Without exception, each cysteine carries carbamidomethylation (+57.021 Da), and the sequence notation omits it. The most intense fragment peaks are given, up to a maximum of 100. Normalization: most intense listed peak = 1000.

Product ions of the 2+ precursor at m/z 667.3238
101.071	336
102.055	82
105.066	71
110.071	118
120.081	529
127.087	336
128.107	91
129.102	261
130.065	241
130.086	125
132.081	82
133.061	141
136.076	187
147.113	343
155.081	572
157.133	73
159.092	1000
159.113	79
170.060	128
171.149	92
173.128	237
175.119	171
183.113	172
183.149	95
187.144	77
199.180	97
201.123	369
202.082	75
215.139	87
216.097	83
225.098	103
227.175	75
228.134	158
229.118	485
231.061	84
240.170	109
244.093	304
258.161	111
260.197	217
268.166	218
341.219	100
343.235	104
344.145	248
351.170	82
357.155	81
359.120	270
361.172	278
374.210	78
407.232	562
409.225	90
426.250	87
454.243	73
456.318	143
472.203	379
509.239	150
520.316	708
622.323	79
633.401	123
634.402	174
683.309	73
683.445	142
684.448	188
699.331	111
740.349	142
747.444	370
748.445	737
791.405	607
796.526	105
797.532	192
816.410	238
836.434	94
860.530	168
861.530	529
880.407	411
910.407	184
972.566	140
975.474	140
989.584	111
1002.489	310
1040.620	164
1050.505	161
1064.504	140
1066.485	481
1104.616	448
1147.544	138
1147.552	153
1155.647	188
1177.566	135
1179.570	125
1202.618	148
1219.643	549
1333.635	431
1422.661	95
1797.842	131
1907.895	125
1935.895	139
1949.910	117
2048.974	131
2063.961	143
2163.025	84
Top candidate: GPLWEEISAGM[+15.9949]K [99%]
Calculated monoisotopic mass: 1332.6384 Da
Share of listed intensity explained: 24%
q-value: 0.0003
Neutral mass: 1332.633 Da
Labelled peaks: immonium E 102.055, a2 127.087, y1-H2O 129.102, y1-NH3 130.086, y1 147.113, b2 155.081, immonium W 159.092, a3 240.170, b3 268.166, y3 351.170, a4 426.250, b4 454.243, y5 509.239, y6 622.323, y8-CH4SO 816.410, y8 880.407, y9-CH4SO 1002.489, y9 1066.485, y10 1179.570

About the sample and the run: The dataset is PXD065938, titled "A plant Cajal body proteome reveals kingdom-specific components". In terms of species, the sample is from Nicotiana benthamiana. Recorded for this sample: material: leaf nuclear fractions and isolated Cajal bodies; extract: fluorescence-activated sorted nuclei and particles, crosslink reversed; method: label-free, Orbitrap Exploris 480, top20 HCD; pooled peak list. Digestion of the proteins employed trypsin. The software merged each recognised isotope cluster into one peak at charge 1.